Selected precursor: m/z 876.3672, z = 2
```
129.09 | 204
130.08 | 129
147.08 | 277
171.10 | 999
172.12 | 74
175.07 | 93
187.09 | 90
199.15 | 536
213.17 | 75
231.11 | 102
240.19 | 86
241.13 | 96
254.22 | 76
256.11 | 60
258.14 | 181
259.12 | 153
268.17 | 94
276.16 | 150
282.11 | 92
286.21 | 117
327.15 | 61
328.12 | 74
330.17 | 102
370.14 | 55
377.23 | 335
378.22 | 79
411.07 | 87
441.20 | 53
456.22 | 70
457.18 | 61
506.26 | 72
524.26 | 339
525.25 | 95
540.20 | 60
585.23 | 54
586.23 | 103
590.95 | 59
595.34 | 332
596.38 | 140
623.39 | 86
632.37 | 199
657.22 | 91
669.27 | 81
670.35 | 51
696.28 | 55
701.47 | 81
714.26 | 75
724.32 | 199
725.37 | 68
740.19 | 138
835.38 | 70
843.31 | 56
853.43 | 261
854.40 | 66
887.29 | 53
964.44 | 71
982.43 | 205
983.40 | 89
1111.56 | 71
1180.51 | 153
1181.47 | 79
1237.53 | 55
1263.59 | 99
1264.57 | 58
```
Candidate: VVSSTS[Phospho]EEEEAFTEK
Confidence in the match: favoured
Close rivals: VVSS[Phospho]TSEEEEAFTEK - outside chance; VVSST[Phospho]SEEEEAFTEK - outside chance
Taxon: Mus musculus
Marked peaks for the first candidate: 129.09 -> y1-H2O+ | 147.08 -> y1+ | 171.10 -> a2+ | 199.15 -> b2+ | 258.14 -> a3+ or y2-H2O+ | 268.17 -> b3-H2O+ | 276.16 -> y2+ | 286.21 -> b3+ | 377.23 -> y3+ | 378.22 -> y3+ isotope | 456.22 -> b5-H2O+ | 506.26 -> y4-H2O+ | 524.26 -> y4+ | 525.25 -> y4+ isotope | 590.95 -> y10-H3PO4++ | 595.34 -> y5+ | 596.38 -> y5+ isotope | 623.39 -> b6-H2O+ | 724.32 -> y6+ | 725.37 -> y6+ isotope | 835.38 -> y7-H2O+ | 853.43 -> y7+ | 854.40 -> y7+ isotope | 964.44 -> y8-H2O+ | 982.43 -> y8+ | 983.40 -> y8+ isotope | 1111.56 -> y9+ | 1180.51 -> y10-H3PO4+ | 1181.47 -> y10-H3PO4+ isotope

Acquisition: The sample analysed here came from Mus musculus. Spectra from Orbitrap Fusion Lumos. Fragments were measured at unit resolution, so match them within 0.5 m/z.